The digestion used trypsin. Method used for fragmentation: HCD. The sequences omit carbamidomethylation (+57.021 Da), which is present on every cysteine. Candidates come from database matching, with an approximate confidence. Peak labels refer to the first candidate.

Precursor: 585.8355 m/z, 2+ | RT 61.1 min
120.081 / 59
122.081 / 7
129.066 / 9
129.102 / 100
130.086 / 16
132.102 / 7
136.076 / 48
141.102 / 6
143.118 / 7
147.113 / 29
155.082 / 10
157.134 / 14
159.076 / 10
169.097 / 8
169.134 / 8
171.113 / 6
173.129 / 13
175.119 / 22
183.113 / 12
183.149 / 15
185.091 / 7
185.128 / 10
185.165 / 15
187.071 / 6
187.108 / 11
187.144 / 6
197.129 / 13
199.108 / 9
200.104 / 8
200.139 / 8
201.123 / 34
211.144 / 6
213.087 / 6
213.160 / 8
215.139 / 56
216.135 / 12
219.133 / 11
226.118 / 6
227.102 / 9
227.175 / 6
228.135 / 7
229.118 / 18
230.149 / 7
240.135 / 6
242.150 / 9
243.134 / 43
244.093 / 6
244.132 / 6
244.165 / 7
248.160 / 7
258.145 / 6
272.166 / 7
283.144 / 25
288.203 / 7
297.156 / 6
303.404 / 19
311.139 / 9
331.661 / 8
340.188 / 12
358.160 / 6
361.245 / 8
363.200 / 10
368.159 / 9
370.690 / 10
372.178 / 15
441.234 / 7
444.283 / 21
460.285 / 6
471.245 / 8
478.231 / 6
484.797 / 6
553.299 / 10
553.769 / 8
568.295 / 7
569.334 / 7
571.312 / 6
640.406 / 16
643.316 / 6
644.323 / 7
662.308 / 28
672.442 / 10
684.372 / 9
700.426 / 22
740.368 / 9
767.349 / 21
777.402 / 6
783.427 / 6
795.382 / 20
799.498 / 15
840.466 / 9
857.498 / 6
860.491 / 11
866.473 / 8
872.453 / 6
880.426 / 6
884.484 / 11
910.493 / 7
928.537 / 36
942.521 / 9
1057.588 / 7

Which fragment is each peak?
{"y1": 147.11, "y2": 248.16, "y3": 361.25, "y6": 700.43, "y7": 799.50, "y8": 928.54, "y9": 1057.59, "b2": 243.13, "b3": 372.18, "b4": 471.25, "y1-H2O": 129.10, "y1-NH3": 130.09, "y2-H2O": 230.15, "y5-H2O": 569.33, "a2": 215.14, "int(IPE)": 340.19, "int(EEV)": 358.16, "int(PELT)": 441.23}

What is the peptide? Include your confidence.
LEEVIPELTK (almost certain)
Probable co-eluting peptide: IGRIEDVTPIPSDSTR [z=3] - b2 171.11, y1 175.12, y3 363.20, y6 662.31, b6 684.37, y8 872.45, b8 884.48